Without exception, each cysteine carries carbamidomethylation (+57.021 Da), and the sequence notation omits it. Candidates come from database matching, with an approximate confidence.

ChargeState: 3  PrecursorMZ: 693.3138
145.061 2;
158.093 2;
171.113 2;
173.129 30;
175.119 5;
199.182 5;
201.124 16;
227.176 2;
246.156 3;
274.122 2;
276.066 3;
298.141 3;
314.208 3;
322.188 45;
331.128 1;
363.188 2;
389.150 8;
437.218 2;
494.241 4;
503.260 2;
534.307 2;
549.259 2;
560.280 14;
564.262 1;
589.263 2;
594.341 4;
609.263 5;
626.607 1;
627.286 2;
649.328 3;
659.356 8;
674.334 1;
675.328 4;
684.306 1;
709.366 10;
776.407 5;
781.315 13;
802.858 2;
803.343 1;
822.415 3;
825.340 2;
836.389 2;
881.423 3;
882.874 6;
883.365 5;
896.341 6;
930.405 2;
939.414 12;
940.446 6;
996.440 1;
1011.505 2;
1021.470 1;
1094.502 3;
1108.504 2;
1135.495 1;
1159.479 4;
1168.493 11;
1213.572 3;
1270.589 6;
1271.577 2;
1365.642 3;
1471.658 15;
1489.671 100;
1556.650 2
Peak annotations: 175.119 y1, 322.188 y2, 437.218 y3, 494.241 y4, 609.263 y5, 781.315 y7, 896.341 y8, 1489.671 y13, 802.858 y14(2+), 882.874 y15(2+), 939.414 y16(2+), 626.607 y16(3+), 201.124 b2, 314.208 b3, 589.263 b5, 158.093 y1-17, 1471.658 y13-18, 930.405 y16-18(2+), 173.129 a2, 274.122 internal LC, 276.066 internal CD, 389.150 internal LCD, 594.341 internal PPRKD, 709.366 internal PPRKDN(+0.98)
Best candidate: TVLCDPPRKDN(+0.98)GDDGDFR
Confidence: confident, 99%
Modifications: deamidation on N11
Molecular formula: C85H132N26O33S
Theoretical neutral mass: 2076.9171 Da
Explained intensity: 69%
Bond coverage: 11 of 17
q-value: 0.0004
Protein's organism: Enterobacter cloacae
Measured neutral mass: 2076.920 Da

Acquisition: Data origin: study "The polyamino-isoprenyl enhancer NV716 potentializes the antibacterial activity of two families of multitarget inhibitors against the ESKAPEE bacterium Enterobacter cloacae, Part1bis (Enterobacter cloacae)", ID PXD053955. Taxonomy: Enterobacter cloacae. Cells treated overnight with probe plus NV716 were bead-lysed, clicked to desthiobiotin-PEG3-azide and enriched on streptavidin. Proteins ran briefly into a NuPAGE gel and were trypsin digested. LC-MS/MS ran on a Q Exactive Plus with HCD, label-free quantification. Experimental condition: strain: ATCC 23355; material: cell lysate; extract: streptavidin enrichment of click-labelled proteins. Protease used: trypsin. Acquired on Q Exactive Plus. Note that fragments of known charge are reported as if singly charged.